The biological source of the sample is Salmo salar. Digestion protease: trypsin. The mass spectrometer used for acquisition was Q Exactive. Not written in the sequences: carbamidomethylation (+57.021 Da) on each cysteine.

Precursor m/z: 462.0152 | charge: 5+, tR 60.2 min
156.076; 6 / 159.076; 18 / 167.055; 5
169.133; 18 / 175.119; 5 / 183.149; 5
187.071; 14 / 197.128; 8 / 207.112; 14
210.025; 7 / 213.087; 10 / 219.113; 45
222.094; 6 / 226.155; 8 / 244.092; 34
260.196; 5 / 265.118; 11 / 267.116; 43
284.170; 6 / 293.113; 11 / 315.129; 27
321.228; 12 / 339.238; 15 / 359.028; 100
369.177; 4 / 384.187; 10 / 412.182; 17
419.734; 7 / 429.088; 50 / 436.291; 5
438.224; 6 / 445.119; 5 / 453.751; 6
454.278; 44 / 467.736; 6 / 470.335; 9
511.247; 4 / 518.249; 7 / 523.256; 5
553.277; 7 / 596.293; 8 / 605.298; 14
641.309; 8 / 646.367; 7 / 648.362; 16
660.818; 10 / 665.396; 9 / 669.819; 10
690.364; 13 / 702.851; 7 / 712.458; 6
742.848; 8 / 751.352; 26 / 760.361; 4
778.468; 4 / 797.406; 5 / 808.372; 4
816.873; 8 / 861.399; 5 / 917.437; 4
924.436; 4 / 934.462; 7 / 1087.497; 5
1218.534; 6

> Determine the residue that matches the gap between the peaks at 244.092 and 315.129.
Spacing 71.037 -> alanine (A), residue mass 71.037.

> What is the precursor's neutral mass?
Using (m/z − 1.00728) × 5, the mass is 2305.040 Da.

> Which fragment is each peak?
284.170: y2 +HK
641.309: y5 +PEM
797.406: y6 +R
934.462: y7 +H
467.736: y7++
605.298: y9++ +FQ
669.819: y10++ +E
751.352: y11++ +Y
816.873: y12++ +M
187.071: b2 +DA
244.092: b3 +G
315.129: b4 +A
412.182: b5 +P
511.247: b6 +V
917.437: y7-NH3
523.256: y8-NH3++
596.293: y9-H2O++
660.818: y10-H2O++
1087.497: y18-NH3++
159.076: a2
384.187: a5

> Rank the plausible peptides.
DAGAPVYMYEFQHRPEMHK
Confidence: confident, 99%
Alternatives: none found